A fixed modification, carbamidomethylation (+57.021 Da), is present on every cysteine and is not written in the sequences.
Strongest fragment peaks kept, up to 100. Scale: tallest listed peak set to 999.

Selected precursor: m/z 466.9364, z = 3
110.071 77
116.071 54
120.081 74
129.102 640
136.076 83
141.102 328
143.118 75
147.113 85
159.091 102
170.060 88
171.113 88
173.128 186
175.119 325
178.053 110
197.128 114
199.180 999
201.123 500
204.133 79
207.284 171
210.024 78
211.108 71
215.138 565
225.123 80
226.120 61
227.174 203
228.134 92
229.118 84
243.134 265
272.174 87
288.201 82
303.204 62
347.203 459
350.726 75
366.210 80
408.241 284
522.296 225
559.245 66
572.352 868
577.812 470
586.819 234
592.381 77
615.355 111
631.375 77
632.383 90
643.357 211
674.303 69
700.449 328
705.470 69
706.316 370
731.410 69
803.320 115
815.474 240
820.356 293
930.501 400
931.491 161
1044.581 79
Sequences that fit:
- IIELDDKGQVVR(+14.02), probability 0.25
- IIELDDK(+14.02)GQVVR, probability 0.15
Precursor neutral mass: 1397.787 Da
What each peak is (best match): 288.201 y2 | 572.352 y5 | 700.449 y6 | 350.726 y6++ | 815.474 y7 | 408.241 y7++ | 930.501 y8 | 522.296 y9++ | 586.819 y10++ | 643.357 y11++ | 227.174 b2 | 577.812 y10-H2O++ | 199.180 a2 | 201.123 internal LD-CO | 215.138 internal IE-CO | 225.123 internal IE-H2O | 228.134 internal QV | 229.118 internal LD | 243.134 internal IE

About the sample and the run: This sample is of Homo sapiens origin. Digestion of the proteins employed trypsin. Spectra were acquired by HCD fragmentation; the instrument was Q Exactive HF.